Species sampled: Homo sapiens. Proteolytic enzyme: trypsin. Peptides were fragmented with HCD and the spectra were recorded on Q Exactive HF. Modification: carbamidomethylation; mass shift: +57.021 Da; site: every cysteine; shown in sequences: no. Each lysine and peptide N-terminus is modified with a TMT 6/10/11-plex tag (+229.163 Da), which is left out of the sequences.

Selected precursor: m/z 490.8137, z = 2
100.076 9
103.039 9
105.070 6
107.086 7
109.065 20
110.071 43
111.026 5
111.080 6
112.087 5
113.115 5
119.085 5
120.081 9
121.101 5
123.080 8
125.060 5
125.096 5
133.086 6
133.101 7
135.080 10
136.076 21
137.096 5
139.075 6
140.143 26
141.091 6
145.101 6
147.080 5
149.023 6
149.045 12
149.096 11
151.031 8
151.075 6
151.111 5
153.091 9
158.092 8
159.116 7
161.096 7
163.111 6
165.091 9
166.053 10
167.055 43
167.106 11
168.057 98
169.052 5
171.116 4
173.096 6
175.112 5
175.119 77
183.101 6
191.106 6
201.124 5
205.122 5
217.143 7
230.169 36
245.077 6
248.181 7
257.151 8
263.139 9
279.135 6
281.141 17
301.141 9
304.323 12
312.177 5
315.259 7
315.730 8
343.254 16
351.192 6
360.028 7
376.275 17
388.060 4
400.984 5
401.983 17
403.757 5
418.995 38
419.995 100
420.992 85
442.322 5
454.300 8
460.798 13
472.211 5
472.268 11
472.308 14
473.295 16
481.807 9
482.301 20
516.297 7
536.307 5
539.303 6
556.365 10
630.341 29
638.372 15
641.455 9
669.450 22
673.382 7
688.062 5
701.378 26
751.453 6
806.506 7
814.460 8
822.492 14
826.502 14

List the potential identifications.
LVGGLHR
Match confidence: 90%

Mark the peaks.
y1 175.12, y2 312.18, y5 539.30, y6 638.37, b1 343.25, b2 442.32, b4 556.37, b5 669.45, b6 806.51, b6^2 403.76, y1-NH3 158.09, a1 315.26, a5 641.46, prec-H2O^2 481.81, prec-NH3^2 482.30, immonium H 110.07, immonium R-NH3 112.09, cleaved tag 230.17

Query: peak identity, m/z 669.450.
The peak at m/z 669.450 is assigned to b5, which represents the first 5 residues (LVGGL), charge 1+.

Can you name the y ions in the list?
y1, y2, y5 and y6.

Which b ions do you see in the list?
b1, b2, b4, b5 and b6.